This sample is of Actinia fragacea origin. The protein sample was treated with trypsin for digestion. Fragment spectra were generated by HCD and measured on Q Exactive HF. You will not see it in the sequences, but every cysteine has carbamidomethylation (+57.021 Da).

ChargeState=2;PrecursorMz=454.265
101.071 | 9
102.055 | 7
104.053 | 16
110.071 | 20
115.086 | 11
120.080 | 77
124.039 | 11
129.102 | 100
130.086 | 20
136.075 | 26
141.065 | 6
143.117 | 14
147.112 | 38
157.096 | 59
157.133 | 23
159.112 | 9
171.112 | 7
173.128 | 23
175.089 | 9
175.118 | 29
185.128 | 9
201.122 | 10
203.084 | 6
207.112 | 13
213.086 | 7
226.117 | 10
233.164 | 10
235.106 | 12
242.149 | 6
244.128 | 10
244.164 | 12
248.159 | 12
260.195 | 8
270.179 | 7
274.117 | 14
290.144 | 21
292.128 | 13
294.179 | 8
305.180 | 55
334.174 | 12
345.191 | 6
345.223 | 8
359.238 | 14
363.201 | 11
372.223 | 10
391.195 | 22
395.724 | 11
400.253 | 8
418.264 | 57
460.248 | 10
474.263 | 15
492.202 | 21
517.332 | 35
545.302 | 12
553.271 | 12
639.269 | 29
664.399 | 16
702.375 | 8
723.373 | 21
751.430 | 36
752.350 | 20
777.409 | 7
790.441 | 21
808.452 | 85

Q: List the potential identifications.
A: VGSFVIGTK, probability 99%

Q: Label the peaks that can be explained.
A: 120.080 is imm. F; 129.102 is a2; 130.086 is y1-NH3; 143.117 is internal IG-CO; 147.112 is y1; 157.096 is b2; 171.112 is internal IG; 201.122 is y4-NH3²⁺; 207.112 is internal SF-CO; 226.117 is b3-H2O; 235.106 is internal SF; 244.128 is b3; 248.159 is y2; 270.179 is internal VIG; 274.117 is internal GSF-H2O; 292.128 is internal GSF; 305.180 is y3; 334.174 is internal SFV; 363.201 is a4; 391.195 is b4; 395.724 is y8-H2O²⁺; 400.253 is y4-H2O; 418.264 is y4; 517.332 is y5; 664.399 is y6; 751.430 is y7; 790.441 is y8-H2O; 808.452 is y8

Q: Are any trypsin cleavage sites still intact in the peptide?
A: The peptide contains none.

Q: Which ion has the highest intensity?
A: m/z 129.102: a2, the first 2 residues (VG), charge 1+, minus CO.

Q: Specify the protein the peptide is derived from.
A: Uncharacterized protein LOC116288363 (LOC116288363, A0A6P8H3P5, Actinia tenebrosa), residues 316 to 324.

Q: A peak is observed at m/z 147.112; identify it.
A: m/z 147.112 is identified as y1, representing the last residue (K), charge 1+.